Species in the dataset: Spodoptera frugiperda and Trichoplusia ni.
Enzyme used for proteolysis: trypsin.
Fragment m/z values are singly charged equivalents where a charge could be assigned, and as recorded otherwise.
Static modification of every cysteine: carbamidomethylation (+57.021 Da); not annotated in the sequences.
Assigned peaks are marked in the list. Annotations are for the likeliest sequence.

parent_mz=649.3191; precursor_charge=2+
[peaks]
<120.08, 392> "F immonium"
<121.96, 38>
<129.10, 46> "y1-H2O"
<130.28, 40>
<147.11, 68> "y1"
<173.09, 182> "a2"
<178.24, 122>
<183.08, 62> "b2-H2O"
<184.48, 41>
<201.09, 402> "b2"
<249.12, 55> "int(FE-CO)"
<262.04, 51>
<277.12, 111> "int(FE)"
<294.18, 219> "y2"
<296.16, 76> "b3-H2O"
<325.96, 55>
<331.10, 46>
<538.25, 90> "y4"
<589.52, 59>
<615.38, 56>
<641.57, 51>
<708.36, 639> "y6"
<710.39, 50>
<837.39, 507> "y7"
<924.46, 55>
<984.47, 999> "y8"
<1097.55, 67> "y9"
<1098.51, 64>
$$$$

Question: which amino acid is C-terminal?
K = lysine.

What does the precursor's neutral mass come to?
By the relation M = (m/z − 1.00728) × 2, M is 1296.624 Da.

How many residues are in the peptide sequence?
The peptide is 11 residues long.

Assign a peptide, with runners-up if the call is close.
EAIFEGIN(deam)EFK
Conf.: 95%